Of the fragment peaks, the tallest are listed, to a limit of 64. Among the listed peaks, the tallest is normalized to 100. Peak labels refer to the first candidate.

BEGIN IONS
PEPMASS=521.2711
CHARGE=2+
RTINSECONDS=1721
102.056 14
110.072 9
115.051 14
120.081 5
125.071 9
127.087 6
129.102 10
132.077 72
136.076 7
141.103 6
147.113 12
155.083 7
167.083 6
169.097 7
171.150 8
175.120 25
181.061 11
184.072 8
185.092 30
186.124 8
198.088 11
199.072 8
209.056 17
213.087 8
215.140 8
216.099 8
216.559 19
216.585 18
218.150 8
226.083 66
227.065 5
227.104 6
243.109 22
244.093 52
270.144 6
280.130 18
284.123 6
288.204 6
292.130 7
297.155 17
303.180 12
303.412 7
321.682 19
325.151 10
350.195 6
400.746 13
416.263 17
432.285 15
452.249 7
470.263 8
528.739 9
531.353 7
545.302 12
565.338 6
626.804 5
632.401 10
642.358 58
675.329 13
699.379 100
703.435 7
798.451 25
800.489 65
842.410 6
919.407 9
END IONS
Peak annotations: 102.056 [a1+], 127.087 [int. GP-CO], 155.083 [int. GP], 175.120 [y1+], 216.099 [a2+], 226.083 [b2-H2O+], 227.065 [b2-NH3+], 227.104 [int. PE], 244.093 [b2+], 284.123 [int. GPE], 303.180 [y2+], 321.682 [y5++], 325.151 [b3-H2O+], 350.195 [y6++], 416.263 [y3+], 545.302 [y4+], 642.358 [y5+], 699.379 [y6+], 798.451 [y7+]
Possible peptides:
  ENVGPELQR: firm
Formula: C43H72N14O16
Mass error: +2.5 ppm
From protein: Xaa-Pro aminopeptidase 2 (Xpnpep2, B1AVD1)

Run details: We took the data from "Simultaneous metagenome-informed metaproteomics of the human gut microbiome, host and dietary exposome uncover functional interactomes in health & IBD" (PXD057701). The study covers Homo sapiens and Mus musculus. Proteolytic enzyme: trypsin. The technique used to fragment the peptides was HCD.